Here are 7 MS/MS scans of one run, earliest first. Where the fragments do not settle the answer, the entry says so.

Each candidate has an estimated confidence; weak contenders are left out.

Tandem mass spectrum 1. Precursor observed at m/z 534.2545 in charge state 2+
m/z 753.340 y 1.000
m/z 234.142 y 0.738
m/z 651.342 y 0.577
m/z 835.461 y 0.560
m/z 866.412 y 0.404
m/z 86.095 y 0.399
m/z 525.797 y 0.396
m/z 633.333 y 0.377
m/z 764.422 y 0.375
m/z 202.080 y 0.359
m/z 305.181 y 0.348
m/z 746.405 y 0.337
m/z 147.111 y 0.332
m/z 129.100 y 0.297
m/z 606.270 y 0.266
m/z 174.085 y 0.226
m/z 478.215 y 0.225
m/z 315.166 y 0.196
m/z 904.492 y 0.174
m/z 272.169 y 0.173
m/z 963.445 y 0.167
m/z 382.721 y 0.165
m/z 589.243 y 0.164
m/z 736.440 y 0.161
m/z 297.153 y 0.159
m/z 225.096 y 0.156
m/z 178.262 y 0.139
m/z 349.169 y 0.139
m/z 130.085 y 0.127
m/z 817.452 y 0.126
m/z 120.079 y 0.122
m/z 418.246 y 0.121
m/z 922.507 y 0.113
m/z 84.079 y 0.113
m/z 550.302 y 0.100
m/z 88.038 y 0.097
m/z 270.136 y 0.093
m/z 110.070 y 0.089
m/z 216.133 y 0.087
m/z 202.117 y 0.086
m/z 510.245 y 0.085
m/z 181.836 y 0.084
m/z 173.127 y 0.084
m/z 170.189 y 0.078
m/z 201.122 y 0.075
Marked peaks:
y(1) +K: 147.111
y(2) +S: 234.142
y(3) +D: 349.169
y(4) +E: 478.215
y(5) +Q: 606.270
y(6) +F: 753.340
y(7) +L: 866.412
b(2) +NS: 202.080
b(3) +L: 315.166
y(1)-H2O: 129.100
y(1)-NH3: 130.085
y(2)-H2O: 216.133
y(5)-NH3: 589.243
b(3)-H2O: 297.153
a(2): 174.085
SL-CO internal: 173.127
SL internal: 201.122
imm. K-NH3: 84.079
imm. L/I: 86.095
imm. D: 88.038
imm. F: 120.079
Candidate peptides: {"NSLFQEDSK": 0.99}

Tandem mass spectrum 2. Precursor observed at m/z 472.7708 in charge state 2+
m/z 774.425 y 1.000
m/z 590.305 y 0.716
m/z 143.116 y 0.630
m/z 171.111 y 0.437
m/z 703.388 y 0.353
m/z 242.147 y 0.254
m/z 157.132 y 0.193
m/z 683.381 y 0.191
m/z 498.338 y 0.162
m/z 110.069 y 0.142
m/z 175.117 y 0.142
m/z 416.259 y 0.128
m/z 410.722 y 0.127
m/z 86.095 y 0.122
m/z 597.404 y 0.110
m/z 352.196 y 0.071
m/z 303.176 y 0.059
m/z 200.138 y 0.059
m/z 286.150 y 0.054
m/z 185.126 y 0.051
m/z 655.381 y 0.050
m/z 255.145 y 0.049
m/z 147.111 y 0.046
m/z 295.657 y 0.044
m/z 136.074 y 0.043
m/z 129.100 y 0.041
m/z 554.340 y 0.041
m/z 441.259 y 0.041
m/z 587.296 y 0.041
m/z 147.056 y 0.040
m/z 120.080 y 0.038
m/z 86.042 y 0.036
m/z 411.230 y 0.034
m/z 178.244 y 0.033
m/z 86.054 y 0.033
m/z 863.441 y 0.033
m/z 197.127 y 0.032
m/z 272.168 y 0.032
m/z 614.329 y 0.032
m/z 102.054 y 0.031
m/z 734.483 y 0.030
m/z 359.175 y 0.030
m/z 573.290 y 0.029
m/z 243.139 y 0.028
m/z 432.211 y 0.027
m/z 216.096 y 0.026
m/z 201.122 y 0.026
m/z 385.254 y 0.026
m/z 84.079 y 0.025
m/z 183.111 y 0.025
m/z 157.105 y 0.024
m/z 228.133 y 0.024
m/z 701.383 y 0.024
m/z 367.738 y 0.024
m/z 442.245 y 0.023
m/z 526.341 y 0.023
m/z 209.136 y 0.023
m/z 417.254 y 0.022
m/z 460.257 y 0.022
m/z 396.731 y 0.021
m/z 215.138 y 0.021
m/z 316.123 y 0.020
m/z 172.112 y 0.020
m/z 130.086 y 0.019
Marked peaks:
y(1) +R: 175.117
y(2) +Q: 303.176
y(3) +L: 416.259
y(4) +C[+71.0371]: 590.305
y(4)++: 295.657
y(5) +I: 703.388
y(5)++: 352.196
y(6) +A: 774.425
b(2) +AV: 171.111
b(3) +A: 242.147
y(2)-NH3: 286.150
a(2): 143.116
AI-CO internal: 157.132
AI internal: 185.126
AIC[+71.0371] internal: 359.175
imm. L/I: 86.095
b(2) iso1: 172.112
Candidate peptides: {"AVAIC[+71.0371]LQR": 0.90}
Further peaks fit a co-eluting peptide: RVNAIEHVIIPR [z=3] - y(2) 272.168, y(3) 385.254, y(4) 498.338, b(5) 554.340, y(5) 597.404, b(6) 683.381

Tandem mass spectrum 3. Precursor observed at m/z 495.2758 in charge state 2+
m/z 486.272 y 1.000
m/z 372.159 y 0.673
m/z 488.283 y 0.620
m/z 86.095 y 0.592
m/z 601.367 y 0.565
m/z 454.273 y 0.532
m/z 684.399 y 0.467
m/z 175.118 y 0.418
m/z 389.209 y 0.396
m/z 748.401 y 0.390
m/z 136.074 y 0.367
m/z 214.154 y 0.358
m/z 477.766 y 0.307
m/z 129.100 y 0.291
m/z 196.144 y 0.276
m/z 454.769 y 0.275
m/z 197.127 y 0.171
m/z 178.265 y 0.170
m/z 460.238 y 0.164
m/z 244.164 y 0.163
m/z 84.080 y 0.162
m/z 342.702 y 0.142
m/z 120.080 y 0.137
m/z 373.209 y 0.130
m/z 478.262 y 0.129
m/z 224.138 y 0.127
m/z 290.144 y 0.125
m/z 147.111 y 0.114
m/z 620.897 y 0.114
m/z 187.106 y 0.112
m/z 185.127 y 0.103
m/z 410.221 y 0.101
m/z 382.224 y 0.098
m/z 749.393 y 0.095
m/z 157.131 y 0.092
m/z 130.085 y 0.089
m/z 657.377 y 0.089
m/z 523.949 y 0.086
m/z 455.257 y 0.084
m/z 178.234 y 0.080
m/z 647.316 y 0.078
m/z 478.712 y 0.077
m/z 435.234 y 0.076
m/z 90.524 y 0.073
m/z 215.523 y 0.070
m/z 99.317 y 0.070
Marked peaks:
y(1) +R: 175.118
y(2) +D: 290.144
y(3) +V: 389.209
y(4) +V: 488.283
y(5) +I: 601.367
y(6) +M[Oxidation]: 748.401
y(6)-CH4SO: 684.399
b(2)-H2O: 224.138
b(3)-NH3: 372.159
a(2): 214.154
p-H2O++: 486.272
imm. L/I: 86.095
Candidate peptides: {"QIM[Oxidation]IVVDR": 0.99}

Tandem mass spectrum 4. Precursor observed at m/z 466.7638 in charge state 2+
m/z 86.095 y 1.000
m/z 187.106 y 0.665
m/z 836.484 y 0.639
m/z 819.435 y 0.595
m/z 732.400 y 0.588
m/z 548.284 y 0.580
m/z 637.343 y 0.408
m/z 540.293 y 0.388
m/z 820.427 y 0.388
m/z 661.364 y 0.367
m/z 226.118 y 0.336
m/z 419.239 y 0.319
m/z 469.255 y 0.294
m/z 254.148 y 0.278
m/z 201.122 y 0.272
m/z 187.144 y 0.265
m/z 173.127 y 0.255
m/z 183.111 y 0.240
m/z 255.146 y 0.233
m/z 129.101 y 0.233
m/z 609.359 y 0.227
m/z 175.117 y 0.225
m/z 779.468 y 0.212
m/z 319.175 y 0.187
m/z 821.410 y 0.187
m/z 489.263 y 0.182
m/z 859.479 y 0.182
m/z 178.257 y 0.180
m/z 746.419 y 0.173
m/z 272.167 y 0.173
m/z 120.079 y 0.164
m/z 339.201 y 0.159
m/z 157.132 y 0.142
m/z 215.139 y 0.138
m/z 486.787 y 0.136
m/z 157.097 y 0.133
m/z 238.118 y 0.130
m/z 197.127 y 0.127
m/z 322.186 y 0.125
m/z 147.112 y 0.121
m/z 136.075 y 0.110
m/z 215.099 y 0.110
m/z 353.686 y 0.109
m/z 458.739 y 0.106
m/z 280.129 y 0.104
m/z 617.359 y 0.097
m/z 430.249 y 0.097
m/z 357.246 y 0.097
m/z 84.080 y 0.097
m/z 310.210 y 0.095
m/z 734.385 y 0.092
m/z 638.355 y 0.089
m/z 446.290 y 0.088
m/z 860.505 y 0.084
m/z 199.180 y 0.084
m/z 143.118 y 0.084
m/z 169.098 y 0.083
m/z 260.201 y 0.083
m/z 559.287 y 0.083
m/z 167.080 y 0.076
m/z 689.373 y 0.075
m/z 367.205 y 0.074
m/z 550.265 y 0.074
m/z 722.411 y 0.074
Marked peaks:
y(1) +R: 175.117
y(2) +P: 272.167
y(3) +F: 419.239
y(4) +E: 548.284
y(6) +AI: 732.400
y(7) +S: 819.435
b(2) +LS: 201.122
b(6): 661.364
y(2)-NH3: 255.146
y(5)-H2O++: 322.186
b(2)-H2O: 183.111
b(3)-H2O: 254.148
a(2): 173.127
imm. L/I: 86.095
imm. F: 120.079
Candidate peptides: {"LSAIEFPR": 0.99}

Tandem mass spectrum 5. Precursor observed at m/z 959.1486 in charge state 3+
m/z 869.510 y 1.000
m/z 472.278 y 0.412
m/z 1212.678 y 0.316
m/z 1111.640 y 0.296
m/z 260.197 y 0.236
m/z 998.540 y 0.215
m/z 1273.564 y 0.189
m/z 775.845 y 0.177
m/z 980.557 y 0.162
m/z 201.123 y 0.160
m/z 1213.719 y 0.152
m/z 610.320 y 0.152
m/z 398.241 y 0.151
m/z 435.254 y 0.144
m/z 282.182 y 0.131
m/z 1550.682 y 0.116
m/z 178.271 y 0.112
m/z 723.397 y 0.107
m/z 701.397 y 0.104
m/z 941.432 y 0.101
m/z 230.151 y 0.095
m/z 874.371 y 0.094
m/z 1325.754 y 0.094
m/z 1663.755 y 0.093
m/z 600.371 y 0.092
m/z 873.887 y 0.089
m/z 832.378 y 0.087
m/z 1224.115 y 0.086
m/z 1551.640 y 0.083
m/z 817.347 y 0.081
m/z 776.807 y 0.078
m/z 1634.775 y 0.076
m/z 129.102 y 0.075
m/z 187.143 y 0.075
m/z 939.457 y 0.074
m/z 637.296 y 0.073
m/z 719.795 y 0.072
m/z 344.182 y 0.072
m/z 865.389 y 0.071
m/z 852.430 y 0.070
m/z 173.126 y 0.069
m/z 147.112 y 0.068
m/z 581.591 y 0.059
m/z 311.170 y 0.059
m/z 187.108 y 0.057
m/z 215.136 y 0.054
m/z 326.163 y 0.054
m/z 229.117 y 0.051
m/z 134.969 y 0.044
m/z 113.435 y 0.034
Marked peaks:
y(1) +K: 147.112
y(2) +I: 260.197
y(4) +PD: 472.278
y(5) +K: 600.371
y(8) +PAT: 869.510
y(8)++: 435.254
y(9) +E: 998.540
y(10) +L: 1111.640
y(11) +T: 1212.678
y(12) +L: 1325.754
y(22)++: 1224.115
b(2) +IS: 201.123
b(9): 941.432
b(12) +GFQ: 1273.564
b(12)++: 637.296
b(14) +YN: 1550.682
b(14)++: 775.845
b(15) +L: 1663.755
b(15)++: 832.378
b(17)++ +TL: 939.457
y(1)-H2O: 129.102
y(9)-H2O: 980.557
b(3)-H2O: 282.182
b(16)-H2O++: 873.887
a(2): 173.126
SV internal: 187.108
VE internal: 229.117
TK internal: 230.151
TLE internal: 344.182
PATK internal: 398.241
PATKPD internal: 610.320
Candidate peptides: {"ISVESGGC[+71.0371]HGFQYNLTLEPATKPDIK": 0.90}

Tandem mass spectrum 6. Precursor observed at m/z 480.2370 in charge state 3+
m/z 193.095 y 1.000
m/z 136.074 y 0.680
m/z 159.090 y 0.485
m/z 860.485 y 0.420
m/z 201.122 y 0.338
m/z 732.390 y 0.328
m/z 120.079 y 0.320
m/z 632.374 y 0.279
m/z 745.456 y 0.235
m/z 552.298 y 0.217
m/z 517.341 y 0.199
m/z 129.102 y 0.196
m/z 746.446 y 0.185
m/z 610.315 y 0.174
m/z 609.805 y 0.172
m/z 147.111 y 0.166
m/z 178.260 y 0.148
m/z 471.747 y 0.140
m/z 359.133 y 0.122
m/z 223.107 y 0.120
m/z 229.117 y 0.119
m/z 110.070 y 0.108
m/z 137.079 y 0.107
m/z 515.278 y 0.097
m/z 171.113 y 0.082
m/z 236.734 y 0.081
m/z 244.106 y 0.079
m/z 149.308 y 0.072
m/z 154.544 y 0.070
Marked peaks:
y(1) +K: 147.111
y(4) +TLR: 517.341
y(5) +D: 632.374
y(6) +L: 745.456
y(7) +D: 860.485
y(9)++ +GW: 552.298
y(10)++ +D: 609.805
y(1)-H2O: 129.102
y(8)-NH3++: 515.278
a(2): 193.095
DL-CO internal: 201.122
DL internal: 229.117
GW internal: 244.106
DGW internal: 359.133
imm. Y: 136.074
imm. W: 159.090
imm. Y iso1: 137.079
Candidate peptides: {"GYDGWDLDTLRK": 0.99}

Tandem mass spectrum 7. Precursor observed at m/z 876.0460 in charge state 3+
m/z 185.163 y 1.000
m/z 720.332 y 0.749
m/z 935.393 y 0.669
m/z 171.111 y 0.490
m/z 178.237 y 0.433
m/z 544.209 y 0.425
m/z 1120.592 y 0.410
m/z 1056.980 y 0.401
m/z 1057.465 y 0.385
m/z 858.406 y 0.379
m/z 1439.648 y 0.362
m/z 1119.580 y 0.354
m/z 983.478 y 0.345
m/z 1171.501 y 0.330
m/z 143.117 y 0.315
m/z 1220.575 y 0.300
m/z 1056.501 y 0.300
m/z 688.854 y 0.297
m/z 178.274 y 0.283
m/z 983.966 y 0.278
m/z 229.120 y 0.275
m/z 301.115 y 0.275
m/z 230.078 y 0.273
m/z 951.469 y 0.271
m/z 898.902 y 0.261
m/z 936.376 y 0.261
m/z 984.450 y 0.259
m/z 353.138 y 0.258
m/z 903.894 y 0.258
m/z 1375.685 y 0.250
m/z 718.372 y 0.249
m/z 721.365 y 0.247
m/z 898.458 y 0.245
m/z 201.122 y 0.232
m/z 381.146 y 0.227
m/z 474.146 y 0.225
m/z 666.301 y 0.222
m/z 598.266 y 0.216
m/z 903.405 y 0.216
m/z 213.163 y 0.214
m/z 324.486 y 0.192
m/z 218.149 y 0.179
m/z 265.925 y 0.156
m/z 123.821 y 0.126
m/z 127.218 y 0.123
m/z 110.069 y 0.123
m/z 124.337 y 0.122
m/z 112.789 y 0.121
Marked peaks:
y(10)++: 598.266
y(12) +PF: 1439.648
y(12)++: 720.332
y(16)++: 935.393
y(20)++: 1171.501
b(2) +VA: 171.111
a(2): 143.117
imm. H: 110.069
Candidate peptides: {"VANDDEIDEADPFHDFNSM[Oxidation]SLTK": 0.60}

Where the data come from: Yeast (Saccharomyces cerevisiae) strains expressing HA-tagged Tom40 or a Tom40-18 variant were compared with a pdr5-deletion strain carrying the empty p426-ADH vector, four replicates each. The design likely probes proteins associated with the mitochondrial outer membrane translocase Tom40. The sample: organism: Saccharomyces cerevisiae. The peptides result from digestion with trypsin. Fragmentation | HCD.